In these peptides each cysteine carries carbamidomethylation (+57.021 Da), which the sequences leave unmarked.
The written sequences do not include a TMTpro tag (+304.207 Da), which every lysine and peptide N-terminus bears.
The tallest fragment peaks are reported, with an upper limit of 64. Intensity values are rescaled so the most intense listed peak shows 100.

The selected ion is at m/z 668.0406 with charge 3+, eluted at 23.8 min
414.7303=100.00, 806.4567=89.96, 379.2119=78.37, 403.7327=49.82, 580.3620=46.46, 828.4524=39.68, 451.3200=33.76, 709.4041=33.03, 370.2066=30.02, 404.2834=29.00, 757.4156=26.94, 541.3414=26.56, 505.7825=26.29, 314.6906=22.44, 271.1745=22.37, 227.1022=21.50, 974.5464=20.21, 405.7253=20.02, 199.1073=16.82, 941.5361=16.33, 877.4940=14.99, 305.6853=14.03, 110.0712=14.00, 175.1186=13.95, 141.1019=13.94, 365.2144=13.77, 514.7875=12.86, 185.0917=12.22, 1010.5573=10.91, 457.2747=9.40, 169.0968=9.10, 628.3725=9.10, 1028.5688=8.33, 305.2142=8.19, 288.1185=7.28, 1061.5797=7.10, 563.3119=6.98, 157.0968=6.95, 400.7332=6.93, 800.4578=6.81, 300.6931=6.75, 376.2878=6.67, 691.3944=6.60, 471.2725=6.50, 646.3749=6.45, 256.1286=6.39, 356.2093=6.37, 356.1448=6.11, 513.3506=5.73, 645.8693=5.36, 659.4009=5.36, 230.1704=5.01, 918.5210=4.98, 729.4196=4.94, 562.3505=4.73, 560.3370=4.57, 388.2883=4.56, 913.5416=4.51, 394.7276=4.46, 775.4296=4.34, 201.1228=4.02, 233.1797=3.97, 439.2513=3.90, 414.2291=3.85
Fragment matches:
y1 +K	451.3200
y2 +E	580.3620
y3 +E	709.4041
y4 +P	806.4567
y4++	403.7327
y5 +A	877.4940
y5++	439.2513
y6 +P	974.5464
y7 +S	1061.5797
b1 +V	404.2834
b2 +H	541.3414
b2++	271.1745
b3 +S	628.3725
b3++	314.6906
b4 +E	757.4156
b4++	379.2119
b5 +A	828.4524
b5++	414.7303
b6 +I	941.5361
b6++	471.2725
b7 +S	1028.5688
b7++	514.7875
b8++ +P	563.3119
y2-H2O	562.3505
y3-H2O	691.3944
y4-H2O++	394.7276
b3-H2O++	305.6853
b4-H2O++	370.2066
b5-H2O++	405.7253
b7-H2O	1010.5573
b7-H2O++	505.7825
a1	376.2878
a2	513.3506
a4	729.4196
a5	800.4578
a6	913.5416
PA-CO internal	141.1019
SP-CO internal	157.0968
PA internal	169.0968
SP internal	185.0917
PE-CO internal	199.1073
IS internal	201.1228
PE internal	227.1022
SPA internal	256.1286
SEA internal	288.1185
PEE internal	356.1448
imm. H	110.0712
cleaved tag	305.2142
Possible peptides:
1. VHSEAISPAPEEK 0.99
Molecular formula: C76[13C]14H146N18[15N]4O28; Theoretical neutral mass: 2001.1028 Da; Precursor error: -1.4 ppm; Bond coverage: 12 of 12; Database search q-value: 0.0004; Protein: Uncharacterized protein KIAA1671 (KIAA1671, Q9BY89); Species: Homo sapiens; Residues the ladder does not order: none

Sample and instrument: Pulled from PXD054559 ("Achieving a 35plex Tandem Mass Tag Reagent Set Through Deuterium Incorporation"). The sample is from Homo sapiens. Recorded for this sample: material: cells. Digestion: trypsin. The technique used to fragment the peptides was HCD.